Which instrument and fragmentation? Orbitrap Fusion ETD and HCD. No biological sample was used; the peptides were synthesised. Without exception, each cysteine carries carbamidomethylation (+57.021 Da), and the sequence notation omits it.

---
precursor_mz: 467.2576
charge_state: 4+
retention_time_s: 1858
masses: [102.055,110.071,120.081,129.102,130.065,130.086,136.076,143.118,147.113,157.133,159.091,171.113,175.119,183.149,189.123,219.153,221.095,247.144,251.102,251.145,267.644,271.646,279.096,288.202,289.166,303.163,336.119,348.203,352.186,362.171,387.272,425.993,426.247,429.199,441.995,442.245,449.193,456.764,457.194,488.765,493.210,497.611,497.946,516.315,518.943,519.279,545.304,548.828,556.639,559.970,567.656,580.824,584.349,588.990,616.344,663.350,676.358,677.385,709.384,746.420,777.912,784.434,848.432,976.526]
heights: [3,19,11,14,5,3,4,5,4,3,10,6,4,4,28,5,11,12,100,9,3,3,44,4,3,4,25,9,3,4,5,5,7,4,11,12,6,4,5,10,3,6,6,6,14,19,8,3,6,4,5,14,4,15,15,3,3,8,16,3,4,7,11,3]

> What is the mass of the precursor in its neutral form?
Applying (m/z − 1.00728) × 4 yields 1865.001 Da.

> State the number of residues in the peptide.
Length: 16 residues.

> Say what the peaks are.
175.119  y1+ +R
288.202  y2+ +I
387.272  y3+ +V
516.315  y4+ +E
663.350  y5+ +M(+15.99)
848.432  y7+ +GQ
976.526  y8+ +K
488.765  y8++
545.304  y9++ +I
580.824  y10++ +A
616.344  y11++ +A
709.384  y12++ +W
777.912  y13++ +H
518.943  y13+++
556.639  y14+++ +L
588.990  y15+++ +P
441.995  y15++++
784.434  y7-CH4SO+
456.764  y8-CH4SO++
548.828  y10-CH4SO++
584.349  y11-CH4SO++
677.385  y12-CH4SO++
171.113  a2+
348.203  PLH internal
442.245  WAAI internal
676.358  PLHWAA internal
102.055  immonium E
110.071  immonium H
159.091  immonium W
519.279  y13+++ 13C

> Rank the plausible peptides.
TPLHWAAIKGQM(+15.99)EVIR
How sure: 99%
Other possibilities: none